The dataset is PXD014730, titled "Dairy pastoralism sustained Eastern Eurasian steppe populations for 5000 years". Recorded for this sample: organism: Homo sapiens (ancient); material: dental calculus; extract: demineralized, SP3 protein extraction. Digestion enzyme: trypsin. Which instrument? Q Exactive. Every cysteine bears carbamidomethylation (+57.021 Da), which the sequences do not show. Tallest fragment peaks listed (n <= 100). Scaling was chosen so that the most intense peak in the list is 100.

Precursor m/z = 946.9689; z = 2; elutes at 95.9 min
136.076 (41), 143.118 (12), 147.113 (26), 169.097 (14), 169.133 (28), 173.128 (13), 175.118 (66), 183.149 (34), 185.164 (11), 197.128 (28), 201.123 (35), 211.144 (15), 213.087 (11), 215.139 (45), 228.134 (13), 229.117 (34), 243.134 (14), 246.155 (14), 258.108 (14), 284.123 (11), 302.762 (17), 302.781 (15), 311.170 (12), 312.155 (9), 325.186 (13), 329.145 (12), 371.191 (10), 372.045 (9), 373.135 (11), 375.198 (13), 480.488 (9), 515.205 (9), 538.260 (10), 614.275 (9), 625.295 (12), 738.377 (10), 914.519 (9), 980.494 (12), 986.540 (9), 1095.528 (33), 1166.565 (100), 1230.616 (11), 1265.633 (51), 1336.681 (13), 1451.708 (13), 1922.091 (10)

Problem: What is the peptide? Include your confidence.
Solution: AAIDADAVADELLSYAER (confidence 0.98)

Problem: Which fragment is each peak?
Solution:
- 175.118: y1
- 375.198: y3
- 538.260: y4
- 625.295: y5
- 738.377: y6
- 980.494: y8
- 1095.528: y9
- 1166.565: y10
- 1265.633: y11
- 1336.681: y12
- 1451.708: y13
- 371.191: b4
- 173.128: int LS-CO
- 201.123: int LS
- 215.139: int EL-CO
- 229.117: int ID
- 243.134: int EL
- 258.108: int ADA
- 373.135: int DADA
- 136.076: immonium Y

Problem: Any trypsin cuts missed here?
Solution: No.

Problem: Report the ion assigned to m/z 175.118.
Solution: The peak at m/z 175.118 is y1: the last residue (R), charge 1+.

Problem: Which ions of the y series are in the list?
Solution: y1, y3, y4, y5, y6, y8, y9, y10, y11, y12 and y13.